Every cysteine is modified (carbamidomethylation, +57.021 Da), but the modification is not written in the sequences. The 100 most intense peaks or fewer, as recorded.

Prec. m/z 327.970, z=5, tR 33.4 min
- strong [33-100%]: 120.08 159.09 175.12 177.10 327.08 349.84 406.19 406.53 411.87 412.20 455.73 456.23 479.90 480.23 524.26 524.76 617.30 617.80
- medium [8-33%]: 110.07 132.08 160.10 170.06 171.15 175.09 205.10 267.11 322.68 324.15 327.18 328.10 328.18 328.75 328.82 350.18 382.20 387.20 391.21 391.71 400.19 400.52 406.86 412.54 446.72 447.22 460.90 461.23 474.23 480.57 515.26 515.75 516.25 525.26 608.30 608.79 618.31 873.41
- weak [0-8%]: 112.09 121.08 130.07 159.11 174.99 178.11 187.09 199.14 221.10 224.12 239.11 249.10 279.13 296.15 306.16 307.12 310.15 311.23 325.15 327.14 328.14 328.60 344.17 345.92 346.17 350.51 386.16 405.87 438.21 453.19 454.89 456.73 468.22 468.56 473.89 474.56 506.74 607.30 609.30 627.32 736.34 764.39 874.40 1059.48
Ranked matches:
1. VVGFWHEHTRPDR, high
Mods: none
Chemical formula: C74H106N24O19
Explained intensity: 70%
Measured neutral mass: 1634.814 Da
Residues whose order the peaks leave open: T9-R10, P11-D12
Marked peaks: y1 175.12; y3 387.20; y5^2 322.68; y6^2 391.21; y7^2 455.73; y8^2 524.26; y8^3 349.84; y9^2 617.30; y9^3 411.87; y10^3 460.90; y11^3 479.90; b2 199.14; y5-NH3 627.32; y6-NH3 764.39; y6-H2O^2 382.20; y7-H2O^2 446.72; y8-H2O^2 515.26; y9-H2O^2 608.30; a2 171.15; internal GF-CO 177.10; internal GF 205.10; internal HT-H2O 221.10; internal HT 239.11; internal HE-H2O 249.10; internal HE 267.11; internal WH-CO 296.15; internal WH 324.15; internal WHE 453.19; immonium H 110.07; immonium R-NH3 112.09; immonium F 120.08; immonium W 159.09; immonium F isotope 121.08; immonium W isotope 160.10; internal GF-CO isotope 178.11; internal WH isotope 325.15; y8^3 isotope 350.18; y8^3 2nd isotope 350.51; y6^2 isotope 391.71; y9^3 isotope 412.20; y9^3 2nd isotope 412.54; y7-H2O^2 isotope 447.22; y7^2 isotope 456.23; y7^2 2nd isotope 456.73; y10^3 isotope 461.23; y11^3 isotope 480.23; y11^3 2nd isotope 480.57; y8^2 isotope 524.76; y8^2 2nd isotope 525.26; y9^2 isotope 617.80; y9^2 2nd isotope 618.31

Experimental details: Organism(s): Homo sapiens. Fragment ions were generated by HCD.